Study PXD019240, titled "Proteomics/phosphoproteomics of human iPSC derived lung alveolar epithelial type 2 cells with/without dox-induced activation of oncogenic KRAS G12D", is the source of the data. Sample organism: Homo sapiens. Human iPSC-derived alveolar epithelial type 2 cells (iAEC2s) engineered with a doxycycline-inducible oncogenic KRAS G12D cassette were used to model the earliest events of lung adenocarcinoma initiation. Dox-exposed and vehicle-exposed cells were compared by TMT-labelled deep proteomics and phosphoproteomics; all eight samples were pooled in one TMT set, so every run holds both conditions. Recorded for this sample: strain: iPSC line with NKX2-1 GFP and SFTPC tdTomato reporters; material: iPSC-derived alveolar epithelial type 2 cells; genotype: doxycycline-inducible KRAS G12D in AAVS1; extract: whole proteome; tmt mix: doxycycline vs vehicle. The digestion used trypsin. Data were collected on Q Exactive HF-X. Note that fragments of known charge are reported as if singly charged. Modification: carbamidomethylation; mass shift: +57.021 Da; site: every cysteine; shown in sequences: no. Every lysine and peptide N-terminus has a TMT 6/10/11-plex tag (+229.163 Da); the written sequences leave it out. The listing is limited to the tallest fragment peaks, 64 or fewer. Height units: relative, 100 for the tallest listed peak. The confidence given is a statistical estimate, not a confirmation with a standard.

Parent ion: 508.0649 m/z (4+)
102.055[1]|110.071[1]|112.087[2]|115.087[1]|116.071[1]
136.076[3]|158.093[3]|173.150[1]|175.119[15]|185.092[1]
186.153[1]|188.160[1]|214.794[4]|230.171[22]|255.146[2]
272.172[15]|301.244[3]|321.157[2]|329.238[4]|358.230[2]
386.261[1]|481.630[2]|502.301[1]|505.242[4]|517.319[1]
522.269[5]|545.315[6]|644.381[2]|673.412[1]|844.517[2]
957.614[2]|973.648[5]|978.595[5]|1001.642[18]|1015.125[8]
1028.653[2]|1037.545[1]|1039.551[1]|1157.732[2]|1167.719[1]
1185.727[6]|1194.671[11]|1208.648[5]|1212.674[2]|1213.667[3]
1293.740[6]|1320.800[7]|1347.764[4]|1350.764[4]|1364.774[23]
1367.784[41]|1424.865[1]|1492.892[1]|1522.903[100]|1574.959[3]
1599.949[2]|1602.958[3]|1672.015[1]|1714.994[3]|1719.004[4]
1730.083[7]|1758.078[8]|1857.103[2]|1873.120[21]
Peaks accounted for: y1 +R 175.12, y2 +P 272.17, y11 1672.02, b1 +Q 358.23, b4 +LEK 957.61, b5 +A 1028.65, b10 1758.08, y1-NH3 158.09, y2-NH3 255.15, a10 1730.08, precursor^2 1015.13, imm(E) 102.06, imm(R-NH3) 112.09, intact tag 230.17
Proposed peptide: QLEKAVSGKEPR (confidence 0.90)
PTMs: only the fixed ones | Calculated monoisotopic mass: 2028.2300 Da | Error: +0.2 ppm | Matched intensity: 21% | Bond coverage: 5 of 11 | Protein match: 26S proteasome non-ATPase regulatory subunit 3 (PSMD3, O43242) | Location: 81-92 | Species: Homo sapiens | Residues whose order the peaks leave open: L2-K4, V6-E10